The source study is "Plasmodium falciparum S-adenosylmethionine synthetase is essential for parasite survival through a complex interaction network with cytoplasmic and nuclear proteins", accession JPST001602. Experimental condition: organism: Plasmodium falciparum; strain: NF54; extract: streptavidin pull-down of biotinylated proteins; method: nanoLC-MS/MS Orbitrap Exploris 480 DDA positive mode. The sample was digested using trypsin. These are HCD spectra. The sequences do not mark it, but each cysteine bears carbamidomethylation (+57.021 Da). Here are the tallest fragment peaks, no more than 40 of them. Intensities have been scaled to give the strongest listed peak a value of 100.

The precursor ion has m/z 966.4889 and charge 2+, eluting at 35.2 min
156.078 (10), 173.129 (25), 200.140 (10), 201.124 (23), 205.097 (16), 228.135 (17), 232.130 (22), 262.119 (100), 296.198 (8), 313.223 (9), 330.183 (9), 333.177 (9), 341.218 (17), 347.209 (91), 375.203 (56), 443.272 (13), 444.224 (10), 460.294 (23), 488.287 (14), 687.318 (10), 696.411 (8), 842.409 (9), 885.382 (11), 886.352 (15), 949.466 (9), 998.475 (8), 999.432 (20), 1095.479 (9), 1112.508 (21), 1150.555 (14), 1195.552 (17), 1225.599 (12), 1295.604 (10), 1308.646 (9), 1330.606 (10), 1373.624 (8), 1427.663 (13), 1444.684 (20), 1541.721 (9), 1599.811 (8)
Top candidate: FGGLINNQDYNHLLTVN
P(correct): 99%
Other contenders: none
Modified residues: none
Molecular formula: C86H130N24O27
Theoretical neutral mass: 1930.9537 Da
Precursor mass error: +4.9 ppm
Cleavages seen: 8 of 16
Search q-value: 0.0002
Specificity: one end was not made by the enzyme
Order taken from the database: F1-G2, N6-N11, V16-N17
Ions assigned:
- y2 +VN, 232.130
- y3 +T, 333.177
- y6 +HLL, 696.411
- y12, 1444.684
- b2 +FG, 205.097
- b3 +G, 262.119
- b4 +L, 375.203
- b5 +I, 488.287
- b12, 1373.624
- b12^2, 687.318
- y12-NH3, 1427.663
- b15-NH3^2, 842.409
- a4, 347.209
- a5, 460.294
- internal TV-CO, 173.129
- internal IN-CO, 200.140
- internal TV, 201.124
- internal IN, 228.135
- internal LIN, 341.218